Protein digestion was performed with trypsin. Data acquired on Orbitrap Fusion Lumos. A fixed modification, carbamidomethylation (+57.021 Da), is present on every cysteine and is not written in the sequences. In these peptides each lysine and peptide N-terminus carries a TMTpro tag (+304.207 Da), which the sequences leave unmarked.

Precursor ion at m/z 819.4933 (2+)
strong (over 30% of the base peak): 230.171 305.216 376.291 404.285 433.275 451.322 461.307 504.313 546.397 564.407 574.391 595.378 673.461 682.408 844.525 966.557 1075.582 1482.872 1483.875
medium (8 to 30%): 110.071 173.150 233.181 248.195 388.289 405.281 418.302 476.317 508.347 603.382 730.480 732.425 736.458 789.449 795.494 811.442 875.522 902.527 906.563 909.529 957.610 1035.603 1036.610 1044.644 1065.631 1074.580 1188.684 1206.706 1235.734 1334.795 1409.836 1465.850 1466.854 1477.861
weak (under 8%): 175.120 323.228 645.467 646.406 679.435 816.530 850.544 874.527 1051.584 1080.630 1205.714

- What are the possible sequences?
  1. QAVEGLGDLK, 99%

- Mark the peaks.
  305.216 (whole tag); 405.281 (a1); 433.275 (b1); 451.322 (y1); 476.317 (a2); 504.313 (b2); 546.397 (y2-18); 564.407 (y2); 603.382 (b3); 679.435 (y3); 732.425 (b4); 736.458 (y4); 789.449 (b5); 902.527 (b6); 906.563 (y6); 1035.603 (y7); 1074.580 (b8); 1188.684 (y9-17); 1205.714 (y9)
Another precursor seems to contribute: VGIVGNLSSGK, charge 2, m/z 820.01; its peaks: 461.307 (b2); 508.347 (y2); 574.391 (b3); 595.378 (y3); 673.461 (b4); 682.408 (y4); 730.480 (b5); 795.494 (y5); 844.525 (b6); 957.610 (b7); 966.557 (y7); 1044.644 (b8); 1065.631 (y8); 1235.734 (y10)